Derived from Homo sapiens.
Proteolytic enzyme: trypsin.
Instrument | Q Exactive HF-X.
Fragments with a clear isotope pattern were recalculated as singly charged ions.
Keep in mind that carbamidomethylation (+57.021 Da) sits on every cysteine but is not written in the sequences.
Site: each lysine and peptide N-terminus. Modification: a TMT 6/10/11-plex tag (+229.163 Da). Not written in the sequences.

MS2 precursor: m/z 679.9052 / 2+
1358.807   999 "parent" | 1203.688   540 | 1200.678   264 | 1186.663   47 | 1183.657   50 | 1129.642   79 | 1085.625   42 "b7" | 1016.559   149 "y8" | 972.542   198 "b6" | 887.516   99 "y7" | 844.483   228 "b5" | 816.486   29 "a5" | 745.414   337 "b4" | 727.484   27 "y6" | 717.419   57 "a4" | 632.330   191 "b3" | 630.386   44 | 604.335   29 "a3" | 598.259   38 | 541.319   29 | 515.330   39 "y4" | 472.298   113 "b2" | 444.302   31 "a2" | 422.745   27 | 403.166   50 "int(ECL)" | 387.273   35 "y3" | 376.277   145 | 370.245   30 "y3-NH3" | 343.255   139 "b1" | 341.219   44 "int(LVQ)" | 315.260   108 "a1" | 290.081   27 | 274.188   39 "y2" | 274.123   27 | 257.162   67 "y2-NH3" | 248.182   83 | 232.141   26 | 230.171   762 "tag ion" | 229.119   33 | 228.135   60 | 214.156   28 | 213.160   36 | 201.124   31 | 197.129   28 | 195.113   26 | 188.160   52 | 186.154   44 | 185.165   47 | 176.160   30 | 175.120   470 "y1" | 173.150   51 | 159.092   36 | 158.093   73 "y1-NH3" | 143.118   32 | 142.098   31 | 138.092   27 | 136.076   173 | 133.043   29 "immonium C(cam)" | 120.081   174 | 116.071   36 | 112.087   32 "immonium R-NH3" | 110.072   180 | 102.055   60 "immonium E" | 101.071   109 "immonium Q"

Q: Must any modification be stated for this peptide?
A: The answer is no.

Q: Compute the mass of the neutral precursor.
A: 1357.796 Da, the result of (m/z minus 1.00728) times 2.

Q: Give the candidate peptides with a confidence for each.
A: LECLVQLVR, 99%

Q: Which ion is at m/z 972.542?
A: The signal at m/z 972.542 is annotated b6: the first 6 residues (LECLVQ), charge 1+.

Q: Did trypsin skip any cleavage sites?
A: Zero.

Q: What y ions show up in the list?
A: y1, y2, y3, y4, y6, y7 and y8.